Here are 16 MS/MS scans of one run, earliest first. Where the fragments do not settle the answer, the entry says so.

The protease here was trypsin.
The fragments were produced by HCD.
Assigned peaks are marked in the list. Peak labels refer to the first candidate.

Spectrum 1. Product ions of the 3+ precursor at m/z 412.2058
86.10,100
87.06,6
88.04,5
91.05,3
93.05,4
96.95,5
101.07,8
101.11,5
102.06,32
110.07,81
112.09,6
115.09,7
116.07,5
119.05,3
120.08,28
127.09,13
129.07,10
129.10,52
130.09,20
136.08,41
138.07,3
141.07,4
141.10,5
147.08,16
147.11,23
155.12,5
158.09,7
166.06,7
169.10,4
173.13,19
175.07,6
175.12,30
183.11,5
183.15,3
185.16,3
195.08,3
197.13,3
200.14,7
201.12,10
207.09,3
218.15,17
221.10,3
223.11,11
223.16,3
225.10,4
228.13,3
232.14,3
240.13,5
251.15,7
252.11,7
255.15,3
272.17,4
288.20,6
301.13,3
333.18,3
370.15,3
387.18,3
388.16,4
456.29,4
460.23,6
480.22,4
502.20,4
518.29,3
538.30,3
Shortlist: unassigned
Neutral mass: 1233.596 Da

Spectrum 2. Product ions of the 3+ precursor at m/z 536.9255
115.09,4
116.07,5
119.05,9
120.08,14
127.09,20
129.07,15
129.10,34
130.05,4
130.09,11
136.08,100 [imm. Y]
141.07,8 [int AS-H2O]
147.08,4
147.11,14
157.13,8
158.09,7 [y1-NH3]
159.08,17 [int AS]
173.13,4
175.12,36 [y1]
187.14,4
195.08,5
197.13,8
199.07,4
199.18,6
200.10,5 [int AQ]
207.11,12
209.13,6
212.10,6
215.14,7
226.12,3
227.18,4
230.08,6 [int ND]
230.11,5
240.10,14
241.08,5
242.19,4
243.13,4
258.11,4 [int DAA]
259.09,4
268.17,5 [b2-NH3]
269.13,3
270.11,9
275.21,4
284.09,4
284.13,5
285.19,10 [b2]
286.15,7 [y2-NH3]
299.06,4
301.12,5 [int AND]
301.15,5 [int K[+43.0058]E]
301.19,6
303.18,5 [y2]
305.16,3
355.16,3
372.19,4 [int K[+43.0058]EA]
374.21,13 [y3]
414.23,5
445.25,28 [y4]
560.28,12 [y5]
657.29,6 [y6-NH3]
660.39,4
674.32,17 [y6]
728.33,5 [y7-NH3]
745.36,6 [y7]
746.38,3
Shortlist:
  IK[+43.0058]EASEYANDAAQR (85%)
  [+43.0058]-IKEASEYANDAAQR (5%)
Too few site-determining ions to place the modification firmly.
Explained intensity: 51%
Neutral mass: 1607.755 Da

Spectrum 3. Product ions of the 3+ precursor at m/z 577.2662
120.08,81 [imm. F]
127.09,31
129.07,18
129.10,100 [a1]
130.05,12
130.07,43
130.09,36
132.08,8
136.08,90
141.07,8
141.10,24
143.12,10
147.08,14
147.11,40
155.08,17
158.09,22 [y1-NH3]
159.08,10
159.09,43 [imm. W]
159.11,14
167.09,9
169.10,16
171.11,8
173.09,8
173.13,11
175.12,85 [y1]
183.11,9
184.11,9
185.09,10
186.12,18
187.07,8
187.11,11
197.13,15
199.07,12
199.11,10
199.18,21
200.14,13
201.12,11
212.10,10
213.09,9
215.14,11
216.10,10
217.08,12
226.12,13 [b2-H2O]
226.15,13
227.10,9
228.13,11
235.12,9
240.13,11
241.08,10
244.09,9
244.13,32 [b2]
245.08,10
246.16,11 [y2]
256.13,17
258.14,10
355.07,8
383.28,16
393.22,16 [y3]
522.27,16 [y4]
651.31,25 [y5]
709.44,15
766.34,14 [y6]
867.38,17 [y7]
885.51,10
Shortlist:
  [+57.0215]-VSKSAWM[+15.9949]TDEEFAR (35%)
  VSK[+57.0215]SAWM[+15.9949]TDEEFAR (30%)
  [+57.0215]-VSKSAW[+15.9949]MTDEEFAR (5%)
  something unlisted (30%)
Too few site-determining ions to place the modification firmly.
Neutral mass: 1728.777 Da

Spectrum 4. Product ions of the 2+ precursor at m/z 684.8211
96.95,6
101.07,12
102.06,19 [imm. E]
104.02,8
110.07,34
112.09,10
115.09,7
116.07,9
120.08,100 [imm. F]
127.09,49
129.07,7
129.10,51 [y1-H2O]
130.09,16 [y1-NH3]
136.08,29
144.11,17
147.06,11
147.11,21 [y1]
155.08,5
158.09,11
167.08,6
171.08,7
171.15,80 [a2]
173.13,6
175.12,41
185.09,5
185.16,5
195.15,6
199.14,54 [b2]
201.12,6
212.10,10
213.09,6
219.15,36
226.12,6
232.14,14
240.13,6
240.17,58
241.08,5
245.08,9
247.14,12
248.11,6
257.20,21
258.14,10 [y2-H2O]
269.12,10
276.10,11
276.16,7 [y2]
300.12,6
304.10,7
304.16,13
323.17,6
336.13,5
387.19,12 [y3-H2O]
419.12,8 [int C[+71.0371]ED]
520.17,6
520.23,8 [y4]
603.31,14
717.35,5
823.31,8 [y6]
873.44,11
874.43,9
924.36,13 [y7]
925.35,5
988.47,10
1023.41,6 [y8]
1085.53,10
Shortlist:
  VVFVTC[+71.0371]EDEEK (75%)
  something unlisted (25%)
Neutral mass: 1367.628 Da

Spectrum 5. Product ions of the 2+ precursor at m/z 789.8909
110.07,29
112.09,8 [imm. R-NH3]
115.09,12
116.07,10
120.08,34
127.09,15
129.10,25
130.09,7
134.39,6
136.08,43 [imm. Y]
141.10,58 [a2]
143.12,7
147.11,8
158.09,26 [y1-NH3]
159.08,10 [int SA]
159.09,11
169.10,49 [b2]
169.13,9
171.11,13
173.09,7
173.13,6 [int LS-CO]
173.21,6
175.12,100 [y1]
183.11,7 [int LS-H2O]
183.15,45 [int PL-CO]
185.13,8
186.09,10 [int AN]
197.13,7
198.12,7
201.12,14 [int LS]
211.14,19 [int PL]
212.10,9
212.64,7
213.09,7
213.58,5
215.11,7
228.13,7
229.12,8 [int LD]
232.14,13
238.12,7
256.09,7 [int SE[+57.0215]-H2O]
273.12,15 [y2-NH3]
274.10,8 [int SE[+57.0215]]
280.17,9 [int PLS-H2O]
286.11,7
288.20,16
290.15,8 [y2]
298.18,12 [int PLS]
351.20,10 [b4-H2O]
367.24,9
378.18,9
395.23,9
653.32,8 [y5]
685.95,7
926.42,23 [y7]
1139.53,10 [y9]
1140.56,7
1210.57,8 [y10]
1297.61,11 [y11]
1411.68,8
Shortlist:
  APLSANVSE[+57.0215]SYLDR (70%)
  something unlisted (30%)
Neutral mass: 1577.767 Da

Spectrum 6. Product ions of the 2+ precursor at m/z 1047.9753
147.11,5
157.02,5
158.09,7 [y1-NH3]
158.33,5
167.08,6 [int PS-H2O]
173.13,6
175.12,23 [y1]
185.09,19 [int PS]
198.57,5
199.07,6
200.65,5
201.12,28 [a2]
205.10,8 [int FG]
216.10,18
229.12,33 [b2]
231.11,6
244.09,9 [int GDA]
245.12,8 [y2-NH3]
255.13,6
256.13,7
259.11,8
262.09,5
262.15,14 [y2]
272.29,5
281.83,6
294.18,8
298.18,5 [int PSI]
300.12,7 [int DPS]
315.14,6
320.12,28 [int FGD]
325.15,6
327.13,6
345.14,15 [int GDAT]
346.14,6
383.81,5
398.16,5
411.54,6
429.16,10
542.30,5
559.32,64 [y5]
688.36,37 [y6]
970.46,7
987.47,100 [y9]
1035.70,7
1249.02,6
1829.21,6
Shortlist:
  VEFGDATTTADPSDEPSISR (90%)
Explained intensity: 69%
Neutral mass: 2093.936 Da

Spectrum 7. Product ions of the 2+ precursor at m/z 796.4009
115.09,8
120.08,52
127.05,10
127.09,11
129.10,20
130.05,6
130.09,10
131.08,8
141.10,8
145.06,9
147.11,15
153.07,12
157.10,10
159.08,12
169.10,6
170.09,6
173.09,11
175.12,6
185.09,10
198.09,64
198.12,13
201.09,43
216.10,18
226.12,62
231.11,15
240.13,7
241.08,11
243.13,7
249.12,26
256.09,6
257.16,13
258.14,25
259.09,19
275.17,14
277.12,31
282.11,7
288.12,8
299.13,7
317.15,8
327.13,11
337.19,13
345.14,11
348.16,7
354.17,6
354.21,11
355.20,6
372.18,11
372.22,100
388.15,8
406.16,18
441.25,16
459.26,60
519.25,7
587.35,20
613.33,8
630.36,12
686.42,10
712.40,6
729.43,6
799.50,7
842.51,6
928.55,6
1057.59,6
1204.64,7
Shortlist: unassigned
Neutral mass: 1590.787 Da

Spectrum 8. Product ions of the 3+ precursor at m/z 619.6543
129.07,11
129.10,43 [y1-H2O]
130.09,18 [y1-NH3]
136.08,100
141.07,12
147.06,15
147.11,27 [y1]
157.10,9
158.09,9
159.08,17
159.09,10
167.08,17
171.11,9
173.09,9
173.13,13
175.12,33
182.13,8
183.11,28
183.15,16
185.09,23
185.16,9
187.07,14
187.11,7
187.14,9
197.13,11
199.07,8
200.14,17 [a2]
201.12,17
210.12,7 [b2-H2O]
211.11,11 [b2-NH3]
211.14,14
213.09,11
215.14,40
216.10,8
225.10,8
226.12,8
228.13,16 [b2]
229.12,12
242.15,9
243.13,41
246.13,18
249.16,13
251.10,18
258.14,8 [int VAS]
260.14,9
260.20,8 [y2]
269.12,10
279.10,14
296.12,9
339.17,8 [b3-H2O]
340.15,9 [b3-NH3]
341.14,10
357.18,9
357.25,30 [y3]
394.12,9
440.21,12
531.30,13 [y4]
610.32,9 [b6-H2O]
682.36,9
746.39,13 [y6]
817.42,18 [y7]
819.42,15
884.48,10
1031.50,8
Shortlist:
  QVELSAPSEVASQC[+71.0371]PLK (90%)
Explained intensity: 26%
Neutral mass: 1855.941 Da

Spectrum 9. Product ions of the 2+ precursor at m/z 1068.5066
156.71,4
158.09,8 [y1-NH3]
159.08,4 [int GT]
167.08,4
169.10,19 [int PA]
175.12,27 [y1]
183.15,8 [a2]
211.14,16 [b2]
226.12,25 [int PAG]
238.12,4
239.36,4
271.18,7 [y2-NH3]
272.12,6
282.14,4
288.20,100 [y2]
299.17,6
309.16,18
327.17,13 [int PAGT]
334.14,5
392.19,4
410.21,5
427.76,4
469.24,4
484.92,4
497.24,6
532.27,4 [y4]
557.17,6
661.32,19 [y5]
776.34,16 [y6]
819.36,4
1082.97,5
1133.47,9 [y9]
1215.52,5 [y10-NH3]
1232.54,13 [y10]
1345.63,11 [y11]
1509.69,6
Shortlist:
  LPAGTTSYLVNQDDEEDLR (85%)
  something unlisted (15%)
Explained intensity: 75%
Neutral mass: 2134.999 Da

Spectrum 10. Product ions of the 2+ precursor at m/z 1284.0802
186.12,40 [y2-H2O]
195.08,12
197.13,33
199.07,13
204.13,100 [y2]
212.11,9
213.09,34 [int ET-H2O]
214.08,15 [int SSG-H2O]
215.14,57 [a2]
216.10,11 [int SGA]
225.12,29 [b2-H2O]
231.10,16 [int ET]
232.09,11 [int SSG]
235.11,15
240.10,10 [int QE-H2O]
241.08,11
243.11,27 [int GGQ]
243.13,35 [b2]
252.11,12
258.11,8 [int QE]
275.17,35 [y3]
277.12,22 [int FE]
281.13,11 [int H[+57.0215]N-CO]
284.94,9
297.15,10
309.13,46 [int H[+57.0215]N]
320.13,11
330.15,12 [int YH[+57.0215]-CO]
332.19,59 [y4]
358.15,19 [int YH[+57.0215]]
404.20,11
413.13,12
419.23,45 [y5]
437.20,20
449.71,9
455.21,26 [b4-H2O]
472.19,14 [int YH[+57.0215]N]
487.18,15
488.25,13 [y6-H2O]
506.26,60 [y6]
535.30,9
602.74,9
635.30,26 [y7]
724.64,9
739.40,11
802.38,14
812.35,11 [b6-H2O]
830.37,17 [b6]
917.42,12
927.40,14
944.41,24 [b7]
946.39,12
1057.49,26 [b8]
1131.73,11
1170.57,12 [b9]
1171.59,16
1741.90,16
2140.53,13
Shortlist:
  EIETYH[+57.0215]NLLEGGQEDFESSGAGK (75%)
  something unlisted (25%)
Neutral mass: 2566.146 Da

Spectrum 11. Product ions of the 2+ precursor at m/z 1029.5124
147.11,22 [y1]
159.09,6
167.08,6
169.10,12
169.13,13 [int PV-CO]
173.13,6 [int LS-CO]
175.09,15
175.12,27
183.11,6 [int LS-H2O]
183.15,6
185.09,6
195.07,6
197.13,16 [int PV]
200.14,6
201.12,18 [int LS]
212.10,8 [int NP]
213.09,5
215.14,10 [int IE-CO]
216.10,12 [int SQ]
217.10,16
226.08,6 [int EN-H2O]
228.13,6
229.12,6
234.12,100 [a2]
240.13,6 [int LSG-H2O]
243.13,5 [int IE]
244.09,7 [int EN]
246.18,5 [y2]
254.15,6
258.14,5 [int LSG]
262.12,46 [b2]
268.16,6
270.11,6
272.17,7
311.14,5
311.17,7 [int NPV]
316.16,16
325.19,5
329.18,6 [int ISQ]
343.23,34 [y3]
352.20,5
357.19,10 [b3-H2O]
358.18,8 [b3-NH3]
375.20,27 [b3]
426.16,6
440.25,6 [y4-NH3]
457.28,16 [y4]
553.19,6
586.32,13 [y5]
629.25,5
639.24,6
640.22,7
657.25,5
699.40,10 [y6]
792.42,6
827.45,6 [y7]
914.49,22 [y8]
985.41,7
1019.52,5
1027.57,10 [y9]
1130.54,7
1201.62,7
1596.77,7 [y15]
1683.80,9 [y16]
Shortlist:
  NFLSGS[-18.0106]DDNVISQIENPVK (30%)
  NFLSGSD[-18.0106]DNVISQIENPVK (25%)
  NFLSGSDD[-18.0106]NVISQIENPVK (25%)
  NFLS[-18.0106]GSDDNVISQIENPVK (5%)
Too few site-determining ions to place the modification firmly.
Neutral mass: 2057.010 Da

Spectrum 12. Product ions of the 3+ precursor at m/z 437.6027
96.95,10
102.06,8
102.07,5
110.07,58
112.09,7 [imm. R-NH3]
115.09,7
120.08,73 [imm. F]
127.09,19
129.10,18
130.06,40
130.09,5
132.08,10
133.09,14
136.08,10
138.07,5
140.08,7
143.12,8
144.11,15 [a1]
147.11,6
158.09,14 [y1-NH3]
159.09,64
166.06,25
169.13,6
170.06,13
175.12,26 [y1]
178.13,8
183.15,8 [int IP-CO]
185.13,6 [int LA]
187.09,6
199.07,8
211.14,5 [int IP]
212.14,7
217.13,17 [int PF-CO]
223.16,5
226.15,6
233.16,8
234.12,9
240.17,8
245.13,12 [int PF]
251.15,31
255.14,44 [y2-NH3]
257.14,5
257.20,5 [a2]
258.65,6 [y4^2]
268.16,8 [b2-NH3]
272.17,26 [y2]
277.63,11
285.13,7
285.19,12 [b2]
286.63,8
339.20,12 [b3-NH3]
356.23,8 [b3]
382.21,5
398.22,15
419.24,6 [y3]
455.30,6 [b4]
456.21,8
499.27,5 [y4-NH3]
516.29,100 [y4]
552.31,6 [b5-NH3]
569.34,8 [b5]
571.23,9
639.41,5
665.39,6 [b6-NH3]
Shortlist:
  K[+43.0058]LAVNLIPFPR (55%)
  [+43.0058]-KLAVNLIPFPR (20%)
  something unlisted (25%)
Too few site-determining ions to place the modification firmly.
Neutral mass: 1309.786 Da

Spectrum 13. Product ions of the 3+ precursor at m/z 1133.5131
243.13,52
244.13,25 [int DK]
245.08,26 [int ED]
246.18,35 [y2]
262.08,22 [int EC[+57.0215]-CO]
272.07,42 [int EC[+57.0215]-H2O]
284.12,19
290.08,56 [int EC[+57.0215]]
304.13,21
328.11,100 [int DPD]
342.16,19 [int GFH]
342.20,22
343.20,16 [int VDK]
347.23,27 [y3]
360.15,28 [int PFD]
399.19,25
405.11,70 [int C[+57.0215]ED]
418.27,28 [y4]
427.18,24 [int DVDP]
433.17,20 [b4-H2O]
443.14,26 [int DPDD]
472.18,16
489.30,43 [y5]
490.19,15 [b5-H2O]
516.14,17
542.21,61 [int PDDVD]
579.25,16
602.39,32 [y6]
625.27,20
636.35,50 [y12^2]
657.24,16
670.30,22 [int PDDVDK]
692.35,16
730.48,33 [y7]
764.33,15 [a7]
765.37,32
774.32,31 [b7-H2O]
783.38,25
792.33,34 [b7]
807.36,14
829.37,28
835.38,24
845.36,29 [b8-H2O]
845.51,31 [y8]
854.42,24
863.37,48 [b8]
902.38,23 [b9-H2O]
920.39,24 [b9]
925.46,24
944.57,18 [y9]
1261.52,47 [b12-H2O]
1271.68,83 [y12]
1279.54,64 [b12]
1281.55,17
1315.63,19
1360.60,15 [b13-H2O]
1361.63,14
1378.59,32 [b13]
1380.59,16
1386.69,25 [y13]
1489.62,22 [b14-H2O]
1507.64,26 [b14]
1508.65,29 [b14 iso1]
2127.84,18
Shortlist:
  EGYTGFHAGPFDVEC[+57.0215]EDVDPDDVDKLAATVK with an M+2 precursor (99%)
Explained intensity: 74%
Neutral mass: 3397.517 Da (M+2 peak)

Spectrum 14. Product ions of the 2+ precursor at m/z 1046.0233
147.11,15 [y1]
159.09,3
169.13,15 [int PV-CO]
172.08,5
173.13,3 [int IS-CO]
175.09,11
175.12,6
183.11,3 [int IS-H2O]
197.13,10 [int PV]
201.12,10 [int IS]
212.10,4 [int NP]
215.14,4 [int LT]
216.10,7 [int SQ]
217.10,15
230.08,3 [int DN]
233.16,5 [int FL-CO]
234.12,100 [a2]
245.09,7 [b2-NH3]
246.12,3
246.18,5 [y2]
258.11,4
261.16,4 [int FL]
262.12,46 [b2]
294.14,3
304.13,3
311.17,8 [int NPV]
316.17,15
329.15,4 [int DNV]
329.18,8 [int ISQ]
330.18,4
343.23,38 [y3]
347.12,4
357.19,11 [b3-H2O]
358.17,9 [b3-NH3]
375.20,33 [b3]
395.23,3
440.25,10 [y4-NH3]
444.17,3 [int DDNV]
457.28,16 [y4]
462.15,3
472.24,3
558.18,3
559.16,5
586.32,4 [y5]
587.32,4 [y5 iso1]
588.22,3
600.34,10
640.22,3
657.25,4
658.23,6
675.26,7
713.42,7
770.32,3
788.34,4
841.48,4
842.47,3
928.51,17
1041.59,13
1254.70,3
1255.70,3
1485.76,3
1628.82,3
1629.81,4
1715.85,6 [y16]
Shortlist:
  NFLTGSDDNVISQIENPVK with an M+1 precursor (90%)
Explained intensity: 67%
Neutral mass: 2090.032 Da (M+1 peak)

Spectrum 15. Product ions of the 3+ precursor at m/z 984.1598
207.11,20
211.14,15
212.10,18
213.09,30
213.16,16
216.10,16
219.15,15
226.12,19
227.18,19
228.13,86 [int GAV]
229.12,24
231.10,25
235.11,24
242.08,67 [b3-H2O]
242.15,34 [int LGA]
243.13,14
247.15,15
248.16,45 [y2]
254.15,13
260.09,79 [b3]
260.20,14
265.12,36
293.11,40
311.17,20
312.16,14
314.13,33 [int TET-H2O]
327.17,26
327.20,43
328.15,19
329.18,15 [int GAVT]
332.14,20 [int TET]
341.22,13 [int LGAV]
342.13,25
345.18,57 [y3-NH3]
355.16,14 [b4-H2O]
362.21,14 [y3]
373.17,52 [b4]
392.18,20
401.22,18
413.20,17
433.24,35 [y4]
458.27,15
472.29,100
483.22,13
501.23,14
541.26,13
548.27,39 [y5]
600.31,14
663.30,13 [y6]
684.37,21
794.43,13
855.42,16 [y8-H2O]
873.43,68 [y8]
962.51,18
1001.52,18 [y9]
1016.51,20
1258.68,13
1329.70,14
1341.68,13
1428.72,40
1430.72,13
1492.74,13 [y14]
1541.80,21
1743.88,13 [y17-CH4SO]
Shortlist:
  GSDILGAVTETVSDIGSSM[+15.9949]IKPIDN[+0.9840]ANTK (90%)
Explained intensity: 44%
Neutral mass: 2949.458 Da

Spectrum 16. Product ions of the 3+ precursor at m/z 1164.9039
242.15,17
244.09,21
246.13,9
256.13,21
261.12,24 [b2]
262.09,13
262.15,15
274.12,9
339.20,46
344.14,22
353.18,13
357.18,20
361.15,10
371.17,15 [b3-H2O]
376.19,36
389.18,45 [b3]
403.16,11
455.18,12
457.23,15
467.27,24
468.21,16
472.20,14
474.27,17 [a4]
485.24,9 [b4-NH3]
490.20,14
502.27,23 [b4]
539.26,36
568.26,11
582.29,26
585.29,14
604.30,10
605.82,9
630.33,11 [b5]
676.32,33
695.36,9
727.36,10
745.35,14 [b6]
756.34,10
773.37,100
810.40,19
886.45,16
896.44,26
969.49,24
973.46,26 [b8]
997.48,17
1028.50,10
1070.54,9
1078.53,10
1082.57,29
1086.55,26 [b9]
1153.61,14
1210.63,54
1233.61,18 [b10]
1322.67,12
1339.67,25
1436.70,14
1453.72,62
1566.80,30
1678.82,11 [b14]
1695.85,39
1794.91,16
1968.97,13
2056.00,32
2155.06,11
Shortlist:
  YPQLQDLDLFVSC[+57.0215]VEINEGALMLPHYNSRA (90%)
Explained intensity: 18%
Neutral mass: 3491.690 Da